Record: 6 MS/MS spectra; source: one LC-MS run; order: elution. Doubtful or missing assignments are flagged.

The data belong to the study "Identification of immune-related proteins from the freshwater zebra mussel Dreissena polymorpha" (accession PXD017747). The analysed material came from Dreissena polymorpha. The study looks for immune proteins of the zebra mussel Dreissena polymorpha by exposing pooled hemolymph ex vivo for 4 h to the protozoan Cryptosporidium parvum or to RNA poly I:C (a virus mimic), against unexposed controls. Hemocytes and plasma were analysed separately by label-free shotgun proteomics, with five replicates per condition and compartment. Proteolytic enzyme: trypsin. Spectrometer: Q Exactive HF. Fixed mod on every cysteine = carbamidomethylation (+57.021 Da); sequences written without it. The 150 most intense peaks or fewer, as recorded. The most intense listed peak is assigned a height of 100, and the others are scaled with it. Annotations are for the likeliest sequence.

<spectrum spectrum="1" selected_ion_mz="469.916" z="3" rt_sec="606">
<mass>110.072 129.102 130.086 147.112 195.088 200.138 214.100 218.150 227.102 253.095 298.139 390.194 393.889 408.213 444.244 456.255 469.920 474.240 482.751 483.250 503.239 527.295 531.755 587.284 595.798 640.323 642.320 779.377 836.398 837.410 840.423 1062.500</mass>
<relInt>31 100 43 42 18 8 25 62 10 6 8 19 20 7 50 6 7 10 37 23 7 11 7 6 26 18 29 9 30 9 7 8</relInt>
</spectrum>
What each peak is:
147.11	y1
218.15	y2
444.24	y4
408.21	y11^3
640.32	y12^2
482.75	b9^2
595.80	b11^2
129.10	y1-H2O
130.09	y1-NH3
200.14	y2-H2O
474.24	b9-NH3^2
587.28	b11-NH3^2
195.09	internal GH
227.10	internal PE
298.14	internal PEA
456.26	internal DAIR
110.07	immonium H
483.25	b9^2+i
Plausible peptides:
1. KGHDAIRADPEAK - 0.90
Calculated monoisotopic mass: 1406.7266 Da
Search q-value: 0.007
Organism: Dreissena polymorpha
Residues the ladder does not order: H3-D9, P10-E11

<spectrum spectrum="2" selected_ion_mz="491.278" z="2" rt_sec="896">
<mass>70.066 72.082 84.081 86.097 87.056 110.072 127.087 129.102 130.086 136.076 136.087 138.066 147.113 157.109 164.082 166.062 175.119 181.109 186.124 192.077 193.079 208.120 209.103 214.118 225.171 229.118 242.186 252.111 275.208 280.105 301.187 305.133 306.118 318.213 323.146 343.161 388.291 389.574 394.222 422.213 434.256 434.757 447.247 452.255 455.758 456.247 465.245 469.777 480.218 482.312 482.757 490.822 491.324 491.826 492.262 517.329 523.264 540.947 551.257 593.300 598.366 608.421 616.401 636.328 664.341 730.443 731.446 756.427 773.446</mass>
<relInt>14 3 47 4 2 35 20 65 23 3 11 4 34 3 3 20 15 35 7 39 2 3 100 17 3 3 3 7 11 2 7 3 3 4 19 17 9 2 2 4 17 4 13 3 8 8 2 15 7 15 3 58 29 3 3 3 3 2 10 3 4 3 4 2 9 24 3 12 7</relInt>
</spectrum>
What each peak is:
147.11	y1
275.21	y2
388.29	y3
517.33	y4
773.45	y6
209.10	b2
129.10	y1-H2O
130.09	y1-NH3
756.43	y6-NH3
181.11	a2
482.76	precursor-NH3^2
84.08	immonium K-NH3
86.10	immonium L/I
110.07	immonium H
Plausible peptides:
1. HAQQELKK - 0.75
2. other - 0.25

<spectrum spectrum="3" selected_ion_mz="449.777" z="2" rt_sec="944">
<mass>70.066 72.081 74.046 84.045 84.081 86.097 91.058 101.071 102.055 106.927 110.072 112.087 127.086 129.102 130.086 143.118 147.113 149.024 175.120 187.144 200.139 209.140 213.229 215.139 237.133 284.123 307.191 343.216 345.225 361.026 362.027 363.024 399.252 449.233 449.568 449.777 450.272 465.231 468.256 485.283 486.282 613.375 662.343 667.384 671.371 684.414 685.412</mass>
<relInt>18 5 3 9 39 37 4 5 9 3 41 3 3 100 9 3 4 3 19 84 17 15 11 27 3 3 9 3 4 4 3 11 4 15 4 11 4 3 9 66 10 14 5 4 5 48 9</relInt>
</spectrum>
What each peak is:
175.12	y1
485.28	y4
613.38	y5
307.19	y5^2
684.41	y6
399.25	y7^2
215.14	b2
468.26	y4-NH3
667.38	y6-NH3
187.14	a2
449.78	precursor^2
200.14	internal AK
70.07	immonium P
72.08	immonium V
84.08	immonium K-NH3
86.10	immonium L/I
112.09	immonium R-NH3
486.28	y4+i
685.41	y6+i
Plausible peptides:
1. TLAKPNVR - 0.90
Calculated monoisotopic mass: 897.5396 Da
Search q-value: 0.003
Residues the ladder does not order: P5-V7

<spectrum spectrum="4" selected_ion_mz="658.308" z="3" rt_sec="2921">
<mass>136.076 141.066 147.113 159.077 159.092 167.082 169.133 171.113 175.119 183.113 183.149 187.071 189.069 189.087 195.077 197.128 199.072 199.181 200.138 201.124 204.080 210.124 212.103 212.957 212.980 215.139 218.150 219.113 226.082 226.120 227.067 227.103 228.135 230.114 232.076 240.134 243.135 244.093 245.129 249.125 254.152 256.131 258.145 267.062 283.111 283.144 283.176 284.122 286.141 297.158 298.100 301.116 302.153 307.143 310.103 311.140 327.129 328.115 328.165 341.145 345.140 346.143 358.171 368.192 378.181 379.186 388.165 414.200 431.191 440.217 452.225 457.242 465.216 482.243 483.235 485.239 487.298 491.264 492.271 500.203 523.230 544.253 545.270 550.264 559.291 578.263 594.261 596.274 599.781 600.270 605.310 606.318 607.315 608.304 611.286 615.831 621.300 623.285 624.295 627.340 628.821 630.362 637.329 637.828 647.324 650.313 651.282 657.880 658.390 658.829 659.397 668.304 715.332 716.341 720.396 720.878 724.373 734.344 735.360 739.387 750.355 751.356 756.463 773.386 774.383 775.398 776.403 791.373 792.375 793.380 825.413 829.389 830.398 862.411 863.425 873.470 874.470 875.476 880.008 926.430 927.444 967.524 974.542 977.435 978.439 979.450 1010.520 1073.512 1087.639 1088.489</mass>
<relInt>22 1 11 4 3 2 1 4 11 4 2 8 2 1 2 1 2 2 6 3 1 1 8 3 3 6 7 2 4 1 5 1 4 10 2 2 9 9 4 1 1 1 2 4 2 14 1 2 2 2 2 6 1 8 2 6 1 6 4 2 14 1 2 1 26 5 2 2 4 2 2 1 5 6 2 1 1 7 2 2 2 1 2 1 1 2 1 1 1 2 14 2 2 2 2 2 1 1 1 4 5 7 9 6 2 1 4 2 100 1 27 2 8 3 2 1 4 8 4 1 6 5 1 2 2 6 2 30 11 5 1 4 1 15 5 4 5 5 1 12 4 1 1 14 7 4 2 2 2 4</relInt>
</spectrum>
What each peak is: no ion series assigned
Plausible peptides: no reliable match

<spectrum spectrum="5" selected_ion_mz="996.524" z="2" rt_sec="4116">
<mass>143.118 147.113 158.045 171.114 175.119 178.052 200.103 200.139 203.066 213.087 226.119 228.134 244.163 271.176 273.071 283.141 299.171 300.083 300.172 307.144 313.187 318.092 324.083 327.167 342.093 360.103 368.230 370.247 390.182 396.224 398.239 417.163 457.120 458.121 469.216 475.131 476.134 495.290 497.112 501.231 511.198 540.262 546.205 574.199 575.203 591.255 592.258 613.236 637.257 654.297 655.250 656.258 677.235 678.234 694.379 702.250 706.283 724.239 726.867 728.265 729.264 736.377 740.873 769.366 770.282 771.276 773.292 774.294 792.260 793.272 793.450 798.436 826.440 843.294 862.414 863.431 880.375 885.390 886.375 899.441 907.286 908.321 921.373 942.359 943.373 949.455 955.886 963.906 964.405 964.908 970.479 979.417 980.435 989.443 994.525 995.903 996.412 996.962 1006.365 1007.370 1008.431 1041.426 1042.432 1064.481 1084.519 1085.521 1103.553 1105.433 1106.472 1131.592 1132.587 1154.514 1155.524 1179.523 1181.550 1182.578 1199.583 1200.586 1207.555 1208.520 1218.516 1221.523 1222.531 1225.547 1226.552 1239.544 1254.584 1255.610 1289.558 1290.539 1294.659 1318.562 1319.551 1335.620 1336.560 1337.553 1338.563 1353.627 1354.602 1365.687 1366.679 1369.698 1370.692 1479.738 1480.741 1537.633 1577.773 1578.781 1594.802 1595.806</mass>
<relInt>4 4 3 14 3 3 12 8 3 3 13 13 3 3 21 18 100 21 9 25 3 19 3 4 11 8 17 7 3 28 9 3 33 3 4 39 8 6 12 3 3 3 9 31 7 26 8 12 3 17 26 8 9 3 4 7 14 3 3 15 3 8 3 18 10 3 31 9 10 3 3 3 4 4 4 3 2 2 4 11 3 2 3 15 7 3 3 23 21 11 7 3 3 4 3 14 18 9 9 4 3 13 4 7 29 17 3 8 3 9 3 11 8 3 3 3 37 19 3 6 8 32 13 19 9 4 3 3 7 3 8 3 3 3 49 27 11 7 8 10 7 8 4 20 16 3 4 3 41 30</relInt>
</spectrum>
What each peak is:
769.37	y7
989.44	y9
1199.58	y11
1369.70	y13
1594.80	y15
171.11	b2
299.17	b3
398.24	b4
495.29	b5
793.45	b8
213.09	y2-NH3
283.14	y3-H2O
1182.58	y11-NH3
740.87	y14-NH3^2
1577.77	y15-NH3
143.12	a2
271.18	a3
370.25	a4
396.22	internal AQVP
469.22	internal YPAH
654.30	internal PAHYAN
300.17	b3+i
1200.59	y11+i
1370.69	y13+i
1578.78	y15-NH3+i
1595.81	y15+i
Plausible peptides:
1. VAQVPQGLPLGYPAHYANP - 0.85
2. other - 0.15
Calculated monoisotopic mass: 1991.0265 Da
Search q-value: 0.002
Organism: Dreissena polymorpha
Residues the ladder does not order: V1-A2, G7-L8, P9-L10, G11-Y12, P13-P19

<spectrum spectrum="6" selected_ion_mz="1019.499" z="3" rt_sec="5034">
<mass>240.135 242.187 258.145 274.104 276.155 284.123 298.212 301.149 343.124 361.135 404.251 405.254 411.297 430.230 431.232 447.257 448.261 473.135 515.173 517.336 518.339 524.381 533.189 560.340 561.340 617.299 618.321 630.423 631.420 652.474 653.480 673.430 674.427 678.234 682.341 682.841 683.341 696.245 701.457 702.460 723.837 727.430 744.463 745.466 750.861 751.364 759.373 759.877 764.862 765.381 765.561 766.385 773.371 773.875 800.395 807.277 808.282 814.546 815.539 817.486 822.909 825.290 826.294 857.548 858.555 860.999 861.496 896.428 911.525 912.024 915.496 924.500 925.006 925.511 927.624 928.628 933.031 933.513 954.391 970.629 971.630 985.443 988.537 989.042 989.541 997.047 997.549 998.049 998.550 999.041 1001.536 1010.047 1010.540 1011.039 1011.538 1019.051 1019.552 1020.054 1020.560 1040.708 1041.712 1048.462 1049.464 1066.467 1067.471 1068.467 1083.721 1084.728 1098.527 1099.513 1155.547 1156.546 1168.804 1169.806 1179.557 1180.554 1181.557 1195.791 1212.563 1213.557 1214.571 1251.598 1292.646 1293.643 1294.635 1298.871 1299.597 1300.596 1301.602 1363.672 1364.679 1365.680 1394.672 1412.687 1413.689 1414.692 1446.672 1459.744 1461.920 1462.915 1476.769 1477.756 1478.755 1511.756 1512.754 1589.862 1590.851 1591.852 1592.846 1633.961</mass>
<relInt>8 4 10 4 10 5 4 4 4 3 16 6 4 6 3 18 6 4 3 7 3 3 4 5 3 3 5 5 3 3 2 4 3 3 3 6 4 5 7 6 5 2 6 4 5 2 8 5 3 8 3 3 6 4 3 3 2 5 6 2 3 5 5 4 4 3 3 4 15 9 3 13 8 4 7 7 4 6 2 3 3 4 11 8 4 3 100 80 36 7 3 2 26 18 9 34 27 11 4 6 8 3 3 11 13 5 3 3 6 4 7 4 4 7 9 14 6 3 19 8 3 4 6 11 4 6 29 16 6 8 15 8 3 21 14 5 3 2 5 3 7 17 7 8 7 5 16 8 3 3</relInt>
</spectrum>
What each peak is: no ion series assigned
Plausible peptides: not identified